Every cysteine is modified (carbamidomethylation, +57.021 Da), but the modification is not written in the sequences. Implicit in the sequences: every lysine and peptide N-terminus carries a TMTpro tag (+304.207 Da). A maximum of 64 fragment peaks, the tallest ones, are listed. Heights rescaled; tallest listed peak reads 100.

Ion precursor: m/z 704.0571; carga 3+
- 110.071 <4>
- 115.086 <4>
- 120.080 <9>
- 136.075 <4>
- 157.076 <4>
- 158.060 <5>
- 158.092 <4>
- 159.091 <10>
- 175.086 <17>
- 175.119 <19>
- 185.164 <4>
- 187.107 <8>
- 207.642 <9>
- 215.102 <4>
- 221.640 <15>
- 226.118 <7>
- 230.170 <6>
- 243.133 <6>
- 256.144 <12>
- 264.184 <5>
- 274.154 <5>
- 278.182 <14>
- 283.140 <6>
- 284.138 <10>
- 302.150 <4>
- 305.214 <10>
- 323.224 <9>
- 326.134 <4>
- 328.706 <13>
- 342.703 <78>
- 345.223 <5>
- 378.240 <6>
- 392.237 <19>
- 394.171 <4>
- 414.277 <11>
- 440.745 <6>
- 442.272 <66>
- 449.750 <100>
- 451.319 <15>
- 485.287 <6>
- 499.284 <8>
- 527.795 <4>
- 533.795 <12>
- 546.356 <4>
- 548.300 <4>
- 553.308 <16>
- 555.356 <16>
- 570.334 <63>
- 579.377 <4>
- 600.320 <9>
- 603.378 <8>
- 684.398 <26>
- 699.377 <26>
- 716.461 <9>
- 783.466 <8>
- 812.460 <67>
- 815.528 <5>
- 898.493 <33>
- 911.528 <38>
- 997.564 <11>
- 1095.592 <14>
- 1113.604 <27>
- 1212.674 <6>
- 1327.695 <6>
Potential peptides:
* HLEVDVW[Oxidation]VIEPQGLR: 90%
Formula: C90[13C]7H153N23[15N]2O27; Theoretical neutral mass: 2109.1543 Da; Precursor error: -2.3 ppm; Matched intensity: 80%; Bonds covered: 12 of 14; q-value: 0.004; Species: Homo sapiens; Order not fixed by the main ion series: P11-Q12, G13-L14
Fragment annotation: y1 +R = 175.119, y3 +GL = 345.223, y5 +PQ = 570.334, y6 +E = 699.377, y7 +I = 812.460, y8 +V = 911.528, y9 +W[Oxidation] = 1113.604, y10 +V = 1212.674, y11 +D = 1327.695, b1 +H = 442.272, b1++ = 221.640, b2 +L = 555.356, b2++ = 278.182, b3 +E = 684.398, b3++ = 342.703, b4 +V = 783.466, b4++ = 392.237, b5 +D = 898.493, b5++ = 449.750, b6 +V = 997.564, b6++ = 499.284, b7++ +W[Oxidation] = 600.320, y1-NH3 = 158.092, y5-NH3 = 553.308, y9-H2O = 1095.592, y9-H2O++ = 548.300, b5-H2O++ = 440.745, a1 = 414.277, internal VD-CO = 187.107, internal VD = 215.102, internal PQ = 226.118, internal LE = 243.133, internal VW[Oxidation]-CO = 274.154, internal PQG = 283.140, internal VW[Oxidation] = 302.150, immonium H = 110.071, immonium W = 159.091, intact tag = 305.214

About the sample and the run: The origin of the sample is Homo sapiens. Digestion: trypsin. Spectra were recorded on Orbitrap Exploris 480 using HCD fragmentation.